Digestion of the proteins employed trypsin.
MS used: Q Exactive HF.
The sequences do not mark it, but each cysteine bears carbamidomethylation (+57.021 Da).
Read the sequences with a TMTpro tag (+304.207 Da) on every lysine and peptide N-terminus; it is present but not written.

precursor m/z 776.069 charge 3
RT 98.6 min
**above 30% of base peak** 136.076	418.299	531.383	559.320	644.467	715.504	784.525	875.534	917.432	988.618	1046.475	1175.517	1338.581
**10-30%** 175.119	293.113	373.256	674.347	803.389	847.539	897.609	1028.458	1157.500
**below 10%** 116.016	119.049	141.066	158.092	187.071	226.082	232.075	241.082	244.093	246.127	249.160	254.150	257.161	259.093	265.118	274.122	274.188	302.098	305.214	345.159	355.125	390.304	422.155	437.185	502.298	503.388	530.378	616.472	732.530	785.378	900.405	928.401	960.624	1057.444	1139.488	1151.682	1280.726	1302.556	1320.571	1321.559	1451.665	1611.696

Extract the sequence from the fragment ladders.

Neutral mass 2325.185 Da (precursor m/z 776.069, 3+).

y series (read from the C-terminus; start 19.018, water plus a proton):
y1 175.119: +156.101 = R
y2 274.188: +99.069 = V
y3 373.256: +99.068 = V
y4 502.298: +129.042 = E
y5 559.320: +57.022 = G
y6 674.347: +115.027 = D
y7 803.389: +129.042 = E
y8 917.432: +114.043 = N
y9 1046.475: +129.043 = E
y10 1175.517: +129.042 = E
y11 1338.581: +163.064 = Y
y12 1451.665: +113.084 = L/I
y13 1611.696: +160.031 = C(+57.02)
Subtract the last y ion from the whole peptide (MH+): 714.50 = unidentified residues

b series | from N-terminus | start H+ (1.007):
b1 418.299: +417.292 = L/I with the terminal +304.21
b2 531.383: +113.084 = L/I
b3 644.467: +113.084 = L/I
b4 715.504: +71.037 = A
b5 875.534: +160.030 = C(+57.02)
b6 988.618: +113.084 = L/I
b7 1151.682: +163.064 = Y
b8 1280.726: +129.044 = E

Record: peptide ILIACLYEENEDGEVVR, matched; mass 2325.185 Da, calculated. Caveat: nothing in these steps tells L from I.

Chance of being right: 99%
Fragment assignments:
136.076  Y immonium
158.092  y1-NH3
175.119  y1
187.071  int(GE)
226.082  int(EN-H2O)
232.075  int(AC)
241.082  int(EE-H2O)
244.093  int(EN)
246.127  int(CL-CO)
257.161  y2-NH3
259.093  int(EE)
265.118  int(YE-CO)
274.122  int(CL)
274.188  y2
293.113  int(YE)
302.098  int(EDG)
305.214  whole tag
345.159  int(IAC)
373.256  y3
390.304  a1
418.299  b1
422.155  int(YEE)
437.185  int(CLY)
502.298  y4
503.388  a2
531.383  b2
559.320  y5
616.472  a3
644.467  b3
674.347  y6
715.504  b4
785.378  y7-H2O
803.389  y7
847.539  a5
875.534  b5
900.405  y8-NH3
917.432  y8
960.624  a6
988.618  b6
1028.458  y9-H2O
1046.475  y9
1151.682  b7
1157.500  y10-H2O
1175.517  y10
1280.726  b8
1320.571  y11-H2O
1321.559  y11-NH3
1338.581  y11
1451.665  y12
1611.696  y13